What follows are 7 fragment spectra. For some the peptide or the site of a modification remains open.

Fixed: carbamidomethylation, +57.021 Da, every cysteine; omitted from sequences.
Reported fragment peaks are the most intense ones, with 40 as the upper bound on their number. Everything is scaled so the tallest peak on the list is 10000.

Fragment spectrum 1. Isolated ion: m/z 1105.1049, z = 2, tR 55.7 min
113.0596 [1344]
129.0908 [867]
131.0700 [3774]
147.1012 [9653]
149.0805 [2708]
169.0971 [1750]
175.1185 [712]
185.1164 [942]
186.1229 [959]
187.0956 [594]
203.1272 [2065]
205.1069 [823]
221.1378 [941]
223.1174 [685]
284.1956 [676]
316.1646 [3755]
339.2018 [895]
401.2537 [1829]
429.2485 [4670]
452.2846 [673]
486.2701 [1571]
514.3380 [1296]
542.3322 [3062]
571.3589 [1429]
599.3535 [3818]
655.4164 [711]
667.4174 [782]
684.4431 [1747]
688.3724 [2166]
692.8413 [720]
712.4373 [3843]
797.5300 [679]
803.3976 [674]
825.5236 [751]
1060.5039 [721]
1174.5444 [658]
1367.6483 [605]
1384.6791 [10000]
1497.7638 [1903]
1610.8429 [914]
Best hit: LGLPAFLLPLNQEDNTNLAR - confident, 99%
Formula: C99H161N27O30 | Precursor mass error: +2.3 ppm | From protein: Protein arginine N-methyltransferase 5 (PRMT5, O14744) | Species: Homo sapiens | Order not shown by the fragments: L1-L3, P4-A5, P9-L10, Q12-E13, N15-A19
Peak labels:
113.0596 [1344] unassigned
129.0908 [867] unassigned
131.0700 [3774] unassigned
147.1012 [9653] unassigned
149.0805 [2708] unassigned
169.0971 [1750] unassigned
175.1185 [712] y1
185.1164 [942] unassigned
186.1229 [959] unassigned
187.0956 [594] unassigned
203.1272 [2065] unassigned
205.1069 [823] unassigned
221.1378 [941] unassigned
223.1174 [685] unassigned
284.1956 [676] b3
316.1646 [3755] int. PAF
339.2018 [895] int. GLPA
401.2537 [1829] unassigned
429.2485 [4670] int. LPAF
452.2846 [673] b5
486.2701 [1571] unassigned
514.3380 [1296] unassigned
542.3322 [3062] int. PAFLL
571.3589 [1429] a6
599.3535 [3818] b6
655.4164 [711] unassigned
667.4174 [782] unassigned
684.4431 [1747] a7
688.3724 [2166] y6
692.8413 [720] y12++
712.4373 [3843] b7
797.5300 [679] a8
803.3976 [674] y7
825.5236 [751] b8
1060.5039 [721] y9
1174.5444 [658] y10
1367.6483 [605] y12-NH3
1384.6791 [10000] y12
1497.7638 [1903] y13
1610.8429 [914] y14

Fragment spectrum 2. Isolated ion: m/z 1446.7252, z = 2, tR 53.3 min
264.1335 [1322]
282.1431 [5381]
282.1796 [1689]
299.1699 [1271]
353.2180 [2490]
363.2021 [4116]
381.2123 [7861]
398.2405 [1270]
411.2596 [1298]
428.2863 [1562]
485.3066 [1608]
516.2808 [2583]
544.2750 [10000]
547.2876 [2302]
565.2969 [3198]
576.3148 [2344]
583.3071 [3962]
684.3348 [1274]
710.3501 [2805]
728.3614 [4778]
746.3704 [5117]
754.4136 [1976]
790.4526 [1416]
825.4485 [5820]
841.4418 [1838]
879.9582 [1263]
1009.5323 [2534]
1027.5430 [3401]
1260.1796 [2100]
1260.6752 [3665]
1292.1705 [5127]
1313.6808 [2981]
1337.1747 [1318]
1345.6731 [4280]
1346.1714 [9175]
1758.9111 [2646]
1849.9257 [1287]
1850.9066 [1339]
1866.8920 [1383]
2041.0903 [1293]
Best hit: TTPPSVYPLAP(+15.99)GSAAQTNSM(+15.99)VTLGCLVK - tentative, 40%
Peak labels:
264.1335 [1322] unassigned
282.1431 [5381] b3-H2O
282.1796 [1689] int. PLA
299.1699 [1271] unassigned
353.2180 [2490] unassigned
363.2021 [4116] unassigned
381.2123 [7861] int. PPSV
398.2405 [1270] unassigned
411.2596 [1298] unassigned
428.2863 [1562] unassigned
485.3066 [1608] unassigned
516.2808 [2583] unassigned
544.2750 [10000] int. PPSVY
547.2876 [2302] unassigned
565.2969 [3198] b6-H2O
576.3148 [2344] y5
583.3071 [3962] b6
684.3348 [1274] unassigned
710.3501 [2805] unassigned
728.3614 [4778] b7-H2O
746.3704 [5117] b7
754.4136 [1976] unassigned
790.4526 [1416] y7
825.4485 [5820] unassigned
841.4418 [1838] unassigned
879.9582 [1263] unassigned
1009.5323 [2534] b10-H2O
1027.5430 [3401] b10
1260.1796 [2100] unassigned
1260.6752 [3665] unassigned
1292.1705 [5127] unassigned
1313.6808 [2981] y26-CH4SO++
1337.1747 [1318] y26-NH3++
1345.6731 [4280] y26++
1346.1714 [9175] y26++ isotope
1758.9111 [2646] unassigned
1849.9257 [1287] unassigned
1850.9066 [1339] unassigned
1866.8920 [1383] unassigned
2041.0903 [1293] unassigned

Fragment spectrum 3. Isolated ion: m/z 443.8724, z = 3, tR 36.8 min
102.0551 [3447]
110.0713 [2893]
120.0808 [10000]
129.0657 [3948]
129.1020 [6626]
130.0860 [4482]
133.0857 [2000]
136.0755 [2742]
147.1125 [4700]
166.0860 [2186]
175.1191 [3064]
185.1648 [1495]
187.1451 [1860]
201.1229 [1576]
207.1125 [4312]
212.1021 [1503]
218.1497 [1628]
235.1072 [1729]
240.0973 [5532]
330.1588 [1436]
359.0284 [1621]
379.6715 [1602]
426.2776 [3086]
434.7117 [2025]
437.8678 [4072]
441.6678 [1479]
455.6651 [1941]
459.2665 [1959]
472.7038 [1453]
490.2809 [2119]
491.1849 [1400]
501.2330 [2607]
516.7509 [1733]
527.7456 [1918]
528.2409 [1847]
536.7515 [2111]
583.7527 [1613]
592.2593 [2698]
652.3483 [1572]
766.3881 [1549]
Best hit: EQADFAVEALAK with a calcium ion in place of two protons (+37.947 Da); the site is not settled - tentative, 40%
Peak labels:
102.0551 [3447] a1
110.0713 [2893] unassigned
120.0808 [10000] imm F
129.0657 [3948] unassigned
129.1020 [6626] y1-H2O
130.0860 [4482] y1-NH3
133.0857 [2000] unassigned
136.0755 [2742] unassigned
147.1125 [4700] y1
166.0860 [2186] unassigned
175.1191 [3064] unassigned
185.1648 [1495] unassigned
187.1451 [1860] unassigned
201.1229 [1576] y2-NH3
207.1125 [4312] unassigned
212.1021 [1503] unassigned
218.1497 [1628] y2
235.1072 [1729] unassigned
240.0973 [5532] b2-H2O
330.1588 [1436] unassigned
359.0284 [1621] unassigned
379.6715 [1602] unassigned
426.2776 [3086] unassigned
434.7117 [2025] unassigned
437.8678 [4072] parent-H2O+++
441.6678 [1479] unassigned
455.6651 [1941] unassigned
459.2665 [1959] unassigned
472.7038 [1453] unassigned
490.2809 [2119] unassigned
491.1849 [1400] unassigned
501.2330 [2607] y9++
516.7509 [1733] unassigned
527.7456 [1918] y10-H2O++
528.2409 [1847] y10-NH3++
536.7515 [2111] y10++
583.7527 [1613] unassigned
592.2593 [2698] y11-NH3++
652.3483 [1572] unassigned
766.3881 [1549] unassigned

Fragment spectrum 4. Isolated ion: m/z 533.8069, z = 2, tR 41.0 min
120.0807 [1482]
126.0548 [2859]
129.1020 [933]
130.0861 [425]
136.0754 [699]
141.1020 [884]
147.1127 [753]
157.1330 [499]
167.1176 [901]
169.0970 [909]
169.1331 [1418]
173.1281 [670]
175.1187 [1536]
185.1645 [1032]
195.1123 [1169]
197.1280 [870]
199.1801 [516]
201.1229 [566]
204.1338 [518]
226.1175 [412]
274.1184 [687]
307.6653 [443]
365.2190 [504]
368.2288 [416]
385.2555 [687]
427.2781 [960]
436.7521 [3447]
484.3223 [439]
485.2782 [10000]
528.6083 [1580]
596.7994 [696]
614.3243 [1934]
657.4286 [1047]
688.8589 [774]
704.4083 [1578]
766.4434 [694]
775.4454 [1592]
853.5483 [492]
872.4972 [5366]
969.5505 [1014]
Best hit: PPPAGYVPIR - confident, 99%
Formula: C51H79N13O12 | Precursor mass error: +2.0 ppm | From protein: Splicing factor 3B subunit 1 (SF3B1, O75533) | Species: Homo sapiens | Order not shown by the fragments: G5-Y6, P8-I9
Peak labels:
120.0807 [1482] unassigned
126.0548 [2859] unassigned
129.1020 [933] unassigned
130.0861 [425] unassigned
136.0754 [699] imm Y
141.1020 [884] int. PA-CO
147.1127 [753] unassigned
157.1330 [499] unassigned
167.1176 [901] a2
169.0970 [909] int. PA
169.1331 [1418] int. VP-CO
173.1281 [670] unassigned
175.1187 [1536] y1
185.1645 [1032] unassigned
195.1123 [1169] b2
197.1280 [870] int. VP
199.1801 [516] unassigned
201.1229 [566] unassigned
204.1338 [518] unassigned
226.1175 [412] int. PAG
274.1184 [687] unassigned
307.6653 [443] unassigned
365.2190 [504] unassigned
368.2288 [416] y3-NH3
385.2555 [687] y3
427.2781 [960] unassigned
436.7521 [3447] y8++
484.3223 [439] y4
485.2782 [10000] y9++
528.6083 [1580] unassigned
596.7994 [696] unassigned
614.3243 [1934] unassigned
657.4286 [1047] unassigned
688.8589 [774] unassigned
704.4083 [1578] y6
766.4434 [694] unassigned
775.4454 [1592] y7
853.5483 [492] unassigned
872.4972 [5366] y8
969.5505 [1014] y9

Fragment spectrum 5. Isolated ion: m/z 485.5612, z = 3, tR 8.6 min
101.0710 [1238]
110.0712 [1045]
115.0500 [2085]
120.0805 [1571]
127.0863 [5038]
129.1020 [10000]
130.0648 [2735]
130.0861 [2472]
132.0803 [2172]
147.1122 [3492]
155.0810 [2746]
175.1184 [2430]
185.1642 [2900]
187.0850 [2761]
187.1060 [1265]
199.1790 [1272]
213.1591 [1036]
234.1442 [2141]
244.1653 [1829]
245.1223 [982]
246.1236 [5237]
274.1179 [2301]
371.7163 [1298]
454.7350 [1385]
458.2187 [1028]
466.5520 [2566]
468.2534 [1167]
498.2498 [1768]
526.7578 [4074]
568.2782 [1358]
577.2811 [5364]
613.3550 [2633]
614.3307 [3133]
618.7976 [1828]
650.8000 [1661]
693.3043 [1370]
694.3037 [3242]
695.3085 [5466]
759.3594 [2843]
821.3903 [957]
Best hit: GPM(+15.99)TGSSGGDR(+28.03)GGFK - doubtful, 35%
Peak labels:
101.0710 [1238] unassigned
110.0712 [1045] unassigned
115.0500 [2085] unassigned
120.0805 [1571] imm F
127.0863 [5038] a2
129.1020 [10000] y1-H2O
130.0648 [2735] unassigned
130.0861 [2472] y1-NH3
132.0803 [2172] unassigned
147.1122 [3492] y1
155.0810 [2746] b2
175.1184 [2430] unassigned
185.1642 [2900] unassigned
187.0850 [2761] unassigned
187.1060 [1265] unassigned
199.1790 [1272] unassigned
213.1591 [1036] unassigned
234.1442 [2141] unassigned
244.1653 [1829] unassigned
245.1223 [982] unassigned
246.1236 [5237] unassigned
274.1179 [2301] a3
371.7163 [1298] unassigned
454.7350 [1385] y9++
458.2187 [1028] unassigned
466.5520 [2566] y14+++
468.2534 [1167] unassigned
498.2498 [1768] y10++
526.7578 [4074] y11++
568.2782 [1358] y12-H2O++
577.2811 [5364] y12++
613.3550 [2633] unassigned
614.3307 [3133] unassigned
618.7976 [1828] y13-CH4SO++
650.8000 [1661] y13++
693.3043 [1370] unassigned
694.3037 [3242] unassigned
695.3085 [5466] unassigned
759.3594 [2843] unassigned
821.3903 [957] unassigned

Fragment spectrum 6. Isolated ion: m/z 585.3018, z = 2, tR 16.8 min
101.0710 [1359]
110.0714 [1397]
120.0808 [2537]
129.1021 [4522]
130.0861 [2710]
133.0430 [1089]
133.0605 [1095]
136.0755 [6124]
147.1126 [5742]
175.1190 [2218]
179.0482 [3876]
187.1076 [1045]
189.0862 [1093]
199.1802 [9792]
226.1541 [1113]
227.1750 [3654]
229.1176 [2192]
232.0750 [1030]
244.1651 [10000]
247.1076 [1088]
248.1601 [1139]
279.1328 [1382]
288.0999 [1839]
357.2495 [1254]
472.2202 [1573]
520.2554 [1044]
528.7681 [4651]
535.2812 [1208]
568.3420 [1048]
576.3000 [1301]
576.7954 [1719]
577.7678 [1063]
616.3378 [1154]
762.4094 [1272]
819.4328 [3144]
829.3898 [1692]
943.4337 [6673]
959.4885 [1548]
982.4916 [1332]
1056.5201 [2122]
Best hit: LLNTVEETTK plus a sodium ion in place of a proton (+21.982 Da), site not determined - fairly confident, 90%
From protein: Kinesin-like protein KIF11 (KIF11, P52732) | Species: Homo sapiens
Peak labels:
101.0710 [1359] unassigned
110.0714 [1397] unassigned
120.0808 [2537] unassigned
129.1021 [4522] y1-H2O
130.0861 [2710] y1-NH3
133.0430 [1089] unassigned
133.0605 [1095] unassigned
136.0755 [6124] unassigned
147.1126 [5742] y1
175.1190 [2218] unassigned
179.0482 [3876] unassigned
187.1076 [1045] unassigned
189.0862 [1093] unassigned
199.1802 [9792] a2
226.1541 [1113] unassigned
227.1750 [3654] b2
229.1176 [2192] int. VE
232.0750 [1030] unassigned
244.1651 [10000] unassigned
247.1076 [1088] unassigned
248.1601 [1139] y2
279.1328 [1382] unassigned
288.0999 [1839] unassigned
357.2495 [1254] unassigned
472.2202 [1573] y8++
520.2554 [1044] unassigned
528.7681 [4651] unassigned
535.2812 [1208] unassigned
568.3420 [1048] unassigned
576.3000 [1301] parent-H2O++
576.7954 [1719] parent-NH3++
577.7678 [1063] unassigned
616.3378 [1154] unassigned
762.4094 [1272] unassigned
819.4328 [3144] unassigned
829.3898 [1692] y7
943.4337 [6673] y8
959.4885 [1548] unassigned
982.4916 [1332] unassigned
1056.5201 [2122] y9

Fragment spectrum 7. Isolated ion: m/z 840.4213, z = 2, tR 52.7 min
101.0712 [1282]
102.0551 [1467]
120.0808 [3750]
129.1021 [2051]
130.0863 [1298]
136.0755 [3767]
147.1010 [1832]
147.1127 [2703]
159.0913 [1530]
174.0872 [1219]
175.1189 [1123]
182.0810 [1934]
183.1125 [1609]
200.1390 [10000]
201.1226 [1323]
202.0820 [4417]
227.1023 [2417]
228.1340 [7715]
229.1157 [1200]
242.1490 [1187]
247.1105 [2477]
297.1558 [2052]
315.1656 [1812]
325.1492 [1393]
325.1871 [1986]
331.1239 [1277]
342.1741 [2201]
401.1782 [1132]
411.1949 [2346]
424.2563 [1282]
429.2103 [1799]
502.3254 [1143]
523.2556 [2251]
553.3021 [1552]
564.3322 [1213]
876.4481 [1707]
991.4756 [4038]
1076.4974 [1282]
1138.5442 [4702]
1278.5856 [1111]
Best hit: NLNSLFN(+0.98)NMEELIK - fairly confident, 95%
Formula: C73H118N18O25S | Precursor mass error: +2.6 ppm | From protein: Kinesin-like protein KIF11 (KIF11, P52732) | Species: Homo sapiens | Order not shown by the fragments: N1-L2, N8-E10, E11-I13
Peak labels:
101.0712 [1282] unassigned
102.0551 [1467] imm E
120.0808 [3750] imm F
129.1021 [2051] y1-H2O
130.0863 [1298] y1-NH3
136.0755 [3767] unassigned
147.1010 [1832] unassigned
147.1127 [2703] y1
159.0913 [1530] unassigned
174.0872 [1219] int. NS-CO
175.1189 [1123] unassigned
182.0810 [1934] unassigned
183.1125 [1609] int. SL-H2O
200.1390 [10000] a2
201.1226 [1323] int. SL
202.0820 [4417] int. NS
227.1023 [2417] unassigned
228.1340 [7715] b2
229.1157 [1200] unassigned
242.1490 [1187] unassigned
247.1105 [2477] unassigned
297.1558 [2052] int. LNS-H2O
315.1656 [1812] int. LNS
325.1492 [1393] b3-NH3
325.1871 [1986] unassigned
331.1239 [1277] unassigned
342.1741 [2201] b3
401.1782 [1132] unassigned
411.1949 [2346] b4-H2O
424.2563 [1282] unassigned
429.2103 [1799] b4
502.3254 [1143] y4
523.2556 [2251] unassigned
553.3021 [1552] unassigned
564.3322 [1213] unassigned
876.4481 [1707] y7
991.4756 [4038] y8
1076.4974 [1282] unassigned
1138.5442 [4702] y9
1278.5856 [1111] unassigned

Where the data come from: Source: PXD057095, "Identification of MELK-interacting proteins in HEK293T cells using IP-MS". Biological source: Homo sapiens. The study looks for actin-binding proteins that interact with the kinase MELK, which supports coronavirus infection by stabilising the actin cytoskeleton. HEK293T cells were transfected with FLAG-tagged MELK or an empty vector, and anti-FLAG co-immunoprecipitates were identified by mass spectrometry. Conditions of this sample: strain: HEK293T; material: cell lysate; extract: anti-FLAG immunoprecipitate, 3×FLAG peptide eluate; time: 48 h after transfection. Protein digestion was performed with trypsin. Instrument: Q Exactive HF (fragmentation by HCD).